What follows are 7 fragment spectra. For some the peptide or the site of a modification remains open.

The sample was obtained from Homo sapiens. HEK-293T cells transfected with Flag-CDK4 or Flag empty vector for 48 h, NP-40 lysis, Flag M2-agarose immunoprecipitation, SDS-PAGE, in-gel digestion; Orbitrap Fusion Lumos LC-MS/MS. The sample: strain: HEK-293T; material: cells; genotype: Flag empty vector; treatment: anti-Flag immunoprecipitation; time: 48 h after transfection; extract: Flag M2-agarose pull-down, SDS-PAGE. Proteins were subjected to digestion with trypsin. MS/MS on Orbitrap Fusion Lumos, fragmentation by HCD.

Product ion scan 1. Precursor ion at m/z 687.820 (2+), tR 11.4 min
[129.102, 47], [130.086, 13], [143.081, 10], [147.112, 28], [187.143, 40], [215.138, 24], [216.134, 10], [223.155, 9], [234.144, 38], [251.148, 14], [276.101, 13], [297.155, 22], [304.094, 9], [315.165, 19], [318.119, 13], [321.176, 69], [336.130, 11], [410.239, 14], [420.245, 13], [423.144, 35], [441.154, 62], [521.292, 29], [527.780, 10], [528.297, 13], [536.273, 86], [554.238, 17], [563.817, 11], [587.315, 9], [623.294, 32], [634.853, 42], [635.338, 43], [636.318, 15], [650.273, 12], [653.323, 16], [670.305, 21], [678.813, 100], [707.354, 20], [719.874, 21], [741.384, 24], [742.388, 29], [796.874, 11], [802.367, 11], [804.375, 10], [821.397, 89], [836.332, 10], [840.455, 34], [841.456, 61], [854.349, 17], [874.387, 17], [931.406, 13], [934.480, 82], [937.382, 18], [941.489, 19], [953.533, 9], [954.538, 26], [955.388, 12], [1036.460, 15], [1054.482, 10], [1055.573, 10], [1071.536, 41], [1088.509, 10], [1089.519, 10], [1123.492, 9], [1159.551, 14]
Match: E(me)C(cam)HLNADTVSSK
Certainty: strong
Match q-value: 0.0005
What each peak is:
[129.102, 47] (y1-H2O+), [130.086, 13] (y1-NH3+), [143.081, 10] (?), [147.112, 28] (y1+), [187.143, 40] (?), [215.138, 24] (?), [216.134, 10] (y2-H2O+), [223.155, 9] (internal HL-CO), [234.144, 38] (y2+), [251.148, 14] (internal HL), [276.101, 13] (a2+), [297.155, 22] (?), [304.094, 9] (b2+), [315.165, 19] (?), [318.119, 13] (?), [321.176, 69] (y3+), [336.130, 11] (?), [410.239, 14] (?), [420.245, 13] (y4+), [423.144, 35] (b3-H2O+), [441.154, 62] (b3+), [521.292, 29] (y5+), [527.780, 10] (?), [528.297, 13] (?), [536.273, 86] (y10++), [554.238, 17] (b4+), [563.817, 11] (?), [587.315, 9] (?), [623.294, 32] (?), [634.853, 42] (?), [635.338, 43] (?), [636.318, 15] (y6+), [650.273, 12] (b5-H2O+), [653.323, 16] (?), [670.305, 21] (?), [678.813, 100] (prec-H2O++), [707.354, 20] (y7+), [719.874, 21] (?), [741.384, 24] (?), [742.388, 29] (?), [796.874, 11] (?), [802.367, 11] (?), [804.375, 10] (y8-NH3+), [821.397, 89] (y8+), [836.332, 10] (b7-H2O+), [840.455, 34] (?), [841.456, 61] (?), [854.349, 17] (b7+), [874.387, 17] (?), [931.406, 13] (?), [934.480, 82] (y9+), [937.382, 18] (b8-H2O+), [941.489, 19] (?), [953.533, 9] (?), [954.538, 26] (?), [955.388, 12] (b8+), [1036.460, 15] (?), [1054.482, 10] (?), [1055.573, 10] (?), [1071.536, 41] (y10+), [1088.509, 10] (?), [1089.519, 10] (?), [1123.492, 9] (?), [1159.551, 14] (?)

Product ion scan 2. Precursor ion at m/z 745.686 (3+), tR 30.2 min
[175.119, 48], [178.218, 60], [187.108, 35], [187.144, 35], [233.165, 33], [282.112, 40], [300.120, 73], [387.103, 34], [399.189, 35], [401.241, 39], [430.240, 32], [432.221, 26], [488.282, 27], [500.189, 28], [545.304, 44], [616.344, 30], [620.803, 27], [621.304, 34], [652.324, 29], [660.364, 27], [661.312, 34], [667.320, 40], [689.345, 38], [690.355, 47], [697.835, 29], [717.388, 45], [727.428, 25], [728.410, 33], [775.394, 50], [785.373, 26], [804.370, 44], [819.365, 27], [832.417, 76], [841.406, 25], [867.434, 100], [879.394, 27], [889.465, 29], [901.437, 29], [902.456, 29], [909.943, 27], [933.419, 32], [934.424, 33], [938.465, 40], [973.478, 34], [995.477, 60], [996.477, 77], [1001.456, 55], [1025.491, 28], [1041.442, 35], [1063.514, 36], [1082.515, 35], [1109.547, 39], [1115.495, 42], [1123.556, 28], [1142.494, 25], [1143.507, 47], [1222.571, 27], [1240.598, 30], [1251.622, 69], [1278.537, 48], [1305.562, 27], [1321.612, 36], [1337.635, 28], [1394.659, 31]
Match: DTTVISHSPNTSYDTALE(cam)AR
Certainty: moderate
What each peak is:
[175.119, 48] (y1+), [178.218, 60] (?), [187.108, 35] (?), [187.144, 35] (?), [233.165, 33] (?), [282.112, 40] (?), [300.120, 73] (b3-H2O+), [387.103, 34] (?), [399.189, 35] (b4-H2O+), [401.241, 39] (internal TVIS), [430.240, 32] (?), [432.221, 26] (y3+), [488.282, 27] (?), [500.189, 28] (?), [545.304, 44] (y4+), [616.344, 30] (y5+), [620.803, 27] (b12++), [621.304, 34] (b12++ iso1), [652.324, 29] (?), [660.364, 27] (?), [661.312, 34] (?), [667.320, 40] (?), [689.345, 38] (?), [690.355, 47] (?), [697.835, 29] (y12++), [717.388, 45] (y6+), [727.428, 25] (?), [728.410, 33] (?), [775.394, 50] (?), [785.373, 26] (?), [804.370, 44] (?), [819.365, 27] (?), [832.417, 76] (y7+), [841.406, 25] (b8+), [867.434, 100] (?), [879.394, 27] (?), [889.465, 29] (?), [901.437, 29] (y16-NH3++), [902.456, 29] (?), [909.943, 27] (y16++), [933.419, 32] (?), [934.424, 33] (?), [938.465, 40] (b9+), [973.478, 34] (?), [995.477, 60] (y8+), [996.477, 77] (?), [1001.456, 55] (?), [1025.491, 28] (?), [1041.442, 35] (?), [1063.514, 36] (?), [1082.515, 35] (y9+), [1109.547, 39] (?), [1115.495, 42] (?), [1123.556, 28] (?), [1142.494, 25] (?), [1143.507, 47] (?), [1222.571, 27] (b12-H2O+), [1240.598, 30] (b12+), [1251.622, 69] (?), [1278.537, 48] (?), [1305.562, 27] (?), [1321.612, 36] (?), [1337.635, 28] (?), [1394.659, 31] (y12+)

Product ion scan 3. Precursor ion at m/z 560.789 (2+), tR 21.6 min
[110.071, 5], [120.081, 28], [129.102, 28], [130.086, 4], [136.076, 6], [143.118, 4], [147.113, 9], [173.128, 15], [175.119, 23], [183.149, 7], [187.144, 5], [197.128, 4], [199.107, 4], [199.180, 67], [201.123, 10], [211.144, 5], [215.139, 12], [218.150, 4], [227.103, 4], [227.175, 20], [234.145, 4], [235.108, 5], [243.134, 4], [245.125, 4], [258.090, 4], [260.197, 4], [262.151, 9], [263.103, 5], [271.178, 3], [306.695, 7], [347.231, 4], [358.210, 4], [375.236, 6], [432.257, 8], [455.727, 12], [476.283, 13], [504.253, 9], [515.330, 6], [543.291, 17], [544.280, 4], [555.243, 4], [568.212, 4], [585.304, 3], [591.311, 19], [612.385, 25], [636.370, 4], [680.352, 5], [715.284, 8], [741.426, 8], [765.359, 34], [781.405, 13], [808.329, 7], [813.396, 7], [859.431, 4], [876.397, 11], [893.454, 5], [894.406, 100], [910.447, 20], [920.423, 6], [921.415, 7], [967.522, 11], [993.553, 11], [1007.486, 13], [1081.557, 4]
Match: LIEC(pam)DTLSR
Certainty: strong
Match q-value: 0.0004
What each peak is:
[110.071, 5] (?), [120.081, 28] (?), [129.102, 28] (?), [130.086, 4] (?), [136.076, 6] (?), [143.118, 4] (?), [147.113, 9] (?), [173.128, 15] (internal LS-CO), [175.119, 23] (y1+), [183.149, 7] (?), [187.144, 5] (internal TL-CO), [197.128, 4] (internal TL-H2O), [199.107, 4] (?), [199.180, 67] (a2+), [201.123, 10] (internal LS), [211.144, 5] (?), [215.139, 12] (internal TL), [218.150, 4] (?), [227.103, 4] (?), [227.175, 20] (b2+), [234.145, 4] (?), [235.108, 5] (?), [243.134, 4] (internal IE), [245.125, 4] (y2-NH3+), [258.090, 4] (?), [260.197, 4] (?), [262.151, 9] (y2+), [263.103, 5] (?), [271.178, 3] (?), [306.695, 7] (?), [347.231, 4] (?), [358.210, 4] (y3-NH3+), [375.236, 6] (y3+), [432.257, 8] (?), [455.727, 12] (?), [476.283, 13] (y4+), [504.253, 9] (?), [515.330, 6] (?), [543.291, 17] (?), [544.280, 4] (?), [555.243, 4] (?), [568.212, 4] (?), [585.304, 3] (?), [591.311, 19] (y5+), [612.385, 25] (?), [636.370, 4] (?), [680.352, 5] (?), [715.284, 8] (?), [741.426, 8] (?), [765.359, 34] (y6+), [781.405, 13] (?), [808.329, 7] (?), [813.396, 7] (?), [859.431, 4] (b7+), [876.397, 11] (y7-H2O+), [893.454, 5] (?), [894.406, 100] (y7+), [910.447, 20] (?), [920.423, 6] (?), [921.415, 7] (?), [967.522, 11] (?), [993.553, 11] (?), [1007.486, 13] (y8+), [1081.557, 4] (?)

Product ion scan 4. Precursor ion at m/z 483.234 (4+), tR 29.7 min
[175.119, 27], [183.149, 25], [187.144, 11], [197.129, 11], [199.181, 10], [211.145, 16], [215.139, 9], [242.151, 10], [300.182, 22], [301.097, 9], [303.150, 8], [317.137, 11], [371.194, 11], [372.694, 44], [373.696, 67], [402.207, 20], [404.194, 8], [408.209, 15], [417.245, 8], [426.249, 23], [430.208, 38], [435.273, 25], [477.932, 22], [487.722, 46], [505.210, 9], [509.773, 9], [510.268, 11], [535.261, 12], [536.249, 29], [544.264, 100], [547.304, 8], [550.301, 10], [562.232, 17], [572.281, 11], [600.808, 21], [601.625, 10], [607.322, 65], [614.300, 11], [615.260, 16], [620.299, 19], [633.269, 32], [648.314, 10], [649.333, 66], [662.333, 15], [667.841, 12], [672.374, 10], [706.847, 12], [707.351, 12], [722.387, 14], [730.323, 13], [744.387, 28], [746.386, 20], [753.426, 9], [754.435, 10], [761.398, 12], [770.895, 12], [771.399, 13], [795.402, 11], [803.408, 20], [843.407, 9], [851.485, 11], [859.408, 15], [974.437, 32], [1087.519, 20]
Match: no confident match

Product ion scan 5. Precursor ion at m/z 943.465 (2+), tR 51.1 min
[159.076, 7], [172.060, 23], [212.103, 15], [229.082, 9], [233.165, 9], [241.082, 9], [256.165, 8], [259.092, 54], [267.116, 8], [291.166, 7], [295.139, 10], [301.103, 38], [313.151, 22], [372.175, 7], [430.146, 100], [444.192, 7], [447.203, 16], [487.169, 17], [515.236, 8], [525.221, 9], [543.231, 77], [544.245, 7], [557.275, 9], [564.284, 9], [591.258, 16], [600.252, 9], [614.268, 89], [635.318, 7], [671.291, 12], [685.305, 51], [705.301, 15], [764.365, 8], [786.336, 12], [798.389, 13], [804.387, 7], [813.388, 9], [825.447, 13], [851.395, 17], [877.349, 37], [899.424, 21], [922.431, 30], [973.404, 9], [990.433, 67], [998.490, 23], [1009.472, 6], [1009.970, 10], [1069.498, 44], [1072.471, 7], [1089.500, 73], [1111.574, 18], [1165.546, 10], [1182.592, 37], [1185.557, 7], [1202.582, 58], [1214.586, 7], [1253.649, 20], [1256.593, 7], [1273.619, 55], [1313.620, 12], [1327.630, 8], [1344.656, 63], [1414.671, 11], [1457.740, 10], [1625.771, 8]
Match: LFPNTMLFASEAC(pam)VGSK
Certainty: moderate
What each peak is:
[159.076, 7] (?), [172.060, 23] (?), [212.103, 15] (?), [229.082, 9] (?), [233.165, 9] (a2+), [241.082, 9] (?), [256.165, 8] (?), [259.092, 54] (?), [267.116, 8] (?), [291.166, 7] (y3+), [295.139, 10] (?), [301.103, 38] (?), [313.151, 22] (?), [372.175, 7] (?), [430.146, 100] (?), [444.192, 7] (?), [447.203, 16] (?), [487.169, 17] (?), [515.236, 8] (?), [525.221, 9] (?), [543.231, 77] (?), [544.245, 7] (?), [557.275, 9] (?), [564.284, 9] (y5+), [591.258, 16] (?), [600.252, 9] (?), [614.268, 89] (?), [635.318, 7] (y6+), [671.291, 12] (?), [685.305, 51] (?), [705.301, 15] (?), [764.365, 8] (y7+), [786.336, 12] (?), [798.389, 13] (?), [804.387, 7] (y15-H2O++), [813.388, 9] (y15++), [825.447, 13] (?), [851.395, 17] (y8+), [877.349, 37] (?), [899.424, 21] (?), [922.431, 30] (y9+), [973.404, 9] (?), [990.433, 67] (?), [998.490, 23] (?), [1009.472, 6] (?), [1009.970, 10] (?), [1069.498, 44] (y10+), [1072.471, 7] (?), [1089.500, 73] (?), [1111.574, 18] (?), [1165.546, 10] (y11-NH3+), [1182.592, 37] (y11+), [1185.557, 7] (?), [1202.582, 58] (?), [1214.586, 7] (?), [1253.649, 20] (?), [1256.593, 7] (?), [1273.619, 55] (?), [1313.620, 12] (y12+), [1327.630, 8] (?), [1344.656, 63] (?), [1414.671, 11] (y13+), [1457.740, 10] (?), [1625.771, 8] (y15+)

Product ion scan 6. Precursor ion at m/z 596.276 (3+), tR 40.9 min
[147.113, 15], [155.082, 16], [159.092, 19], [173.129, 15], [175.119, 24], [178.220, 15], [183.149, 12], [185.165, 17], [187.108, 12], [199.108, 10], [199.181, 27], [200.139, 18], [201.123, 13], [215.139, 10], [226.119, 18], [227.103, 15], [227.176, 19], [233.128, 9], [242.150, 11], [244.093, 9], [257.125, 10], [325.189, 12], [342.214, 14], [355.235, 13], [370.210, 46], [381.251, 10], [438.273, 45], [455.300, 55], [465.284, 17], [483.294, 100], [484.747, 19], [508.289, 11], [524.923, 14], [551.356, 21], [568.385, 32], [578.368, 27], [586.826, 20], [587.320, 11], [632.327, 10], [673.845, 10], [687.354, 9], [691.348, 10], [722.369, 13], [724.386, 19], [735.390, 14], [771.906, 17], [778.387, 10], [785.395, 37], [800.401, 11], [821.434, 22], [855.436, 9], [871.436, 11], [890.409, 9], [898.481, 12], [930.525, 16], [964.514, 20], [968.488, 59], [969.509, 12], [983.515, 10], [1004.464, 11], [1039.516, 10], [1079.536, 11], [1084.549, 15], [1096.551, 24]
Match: IC(cam)DQWDALGS(fo)LTHSR
Certainty: very weak
Other contenders: IC(cam)DQWDALGSLTHS(fo)R (very weak); IC(cam)DQWDALGSLT(fo)HSR (very weak)
Same sequence; the site is what is uncertain.
What each peak is, assuming the first:
[147.113, 15] (?), [155.082, 16] (?), [159.092, 19] (W immonium), [173.129, 15] (?), [175.119, 24] (y1+), [178.220, 15] (?), [183.149, 12] (?), [185.165, 17] (?), [187.108, 12] (?), [199.108, 10] (?), [199.181, 27] (?), [200.139, 18] (?), [201.123, 13] (?), [215.139, 10] (?), [226.119, 18] (?), [227.103, 15] (?), [227.176, 19] (?), [233.128, 9] (?), [242.150, 11] (?), [244.093, 9] (?), [257.125, 10] (?), [325.189, 12] (?), [342.214, 14] (?), [355.235, 13] (?), [370.210, 46] (?), [381.251, 10] (?), [438.273, 45] (?), [455.300, 55] (?), [465.284, 17] (?), [483.294, 100] (?), [484.747, 19] (?), [508.289, 11] (?), [524.923, 14] (?), [551.356, 21] (?), [568.385, 32] (?), [578.368, 27] (?), [586.826, 20] (?), [587.320, 11] (?), [632.327, 10] (?), [673.845, 10] (?), [687.354, 9] (?), [691.348, 10] (?), [722.369, 13] (?), [724.386, 19] (?), [735.390, 14] (?), [771.906, 17] (?), [778.387, 10] (?), [785.395, 37] (y7+), [800.401, 11] (?), [821.434, 22] (?), [855.436, 9] (?), [871.436, 11] (?), [890.409, 9] (?), [898.481, 12] (y8+), [930.525, 16] (?), [964.514, 20] (?), [968.488, 59] (?), [969.509, 12] (y9+), [983.515, 10] (?), [1004.464, 11] (?), [1039.516, 10] (?), [1079.536, 11] (?), [1084.549, 15] (y10+), [1096.551, 24] (?)

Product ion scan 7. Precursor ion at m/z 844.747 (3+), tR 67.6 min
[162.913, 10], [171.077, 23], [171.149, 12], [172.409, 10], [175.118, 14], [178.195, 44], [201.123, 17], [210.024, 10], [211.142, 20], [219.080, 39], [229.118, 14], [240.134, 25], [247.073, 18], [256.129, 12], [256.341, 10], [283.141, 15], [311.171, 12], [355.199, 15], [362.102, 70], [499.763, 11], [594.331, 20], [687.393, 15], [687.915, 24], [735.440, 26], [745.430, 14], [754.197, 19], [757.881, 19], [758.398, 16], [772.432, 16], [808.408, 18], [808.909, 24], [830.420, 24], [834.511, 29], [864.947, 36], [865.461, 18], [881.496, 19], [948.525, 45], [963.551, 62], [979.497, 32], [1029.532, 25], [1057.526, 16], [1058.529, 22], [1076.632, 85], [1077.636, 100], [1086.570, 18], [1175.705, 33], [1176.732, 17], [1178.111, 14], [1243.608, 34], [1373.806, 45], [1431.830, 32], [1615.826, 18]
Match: DMDLTEVITGTLWNLSSH(cam)DSIK
Certainty: very weak
Other contenders: DMDLTEVITGTLWNLSSHD(cam)SIK (very weak)
Same sequence; the site is what is uncertain.
What each peak is, assuming the first:
[162.913, 10] (?), [171.077, 23] (?), [171.149, 12] (?), [172.409, 10] (?), [175.118, 14] (?), [178.195, 44] (?), [201.123, 17] (?), [210.024, 10] (?), [211.142, 20] (?), [219.080, 39] (a2+), [229.118, 14] (?), [240.134, 25] (?), [247.073, 18] (b2+), [256.129, 12] (?), [256.341, 10] (?), [283.141, 15] (?), [311.171, 12] (?), [355.199, 15] (?), [362.102, 70] (b3+), [499.763, 11] (?), [594.331, 20] (?), [687.393, 15] (?), [687.915, 24] (?), [735.440, 26] (?), [745.430, 14] (?), [754.197, 19] (?), [757.881, 19] (y13++), [758.398, 16] (?), [772.432, 16] (?), [808.408, 18] (y14++), [808.909, 24] (y14++ iso1), [830.420, 24] (?), [834.511, 29] (?), [864.947, 36] (y15++), [865.461, 18] (?), [881.496, 19] (?), [948.525, 45] (?), [963.551, 62] (?), [979.497, 32] (?), [1029.532, 25] (y18++), [1057.526, 16] (y9+), [1058.529, 22] (y9+ iso1), [1076.632, 85] (?), [1077.636, 100] (?), [1086.570, 18] (?), [1175.705, 33] (?), [1176.732, 17] (?), [1178.111, 14] (?), [1243.608, 34] (y10+), [1373.806, 45] (?), [1431.830, 32] (?), [1615.826, 18] (y14+)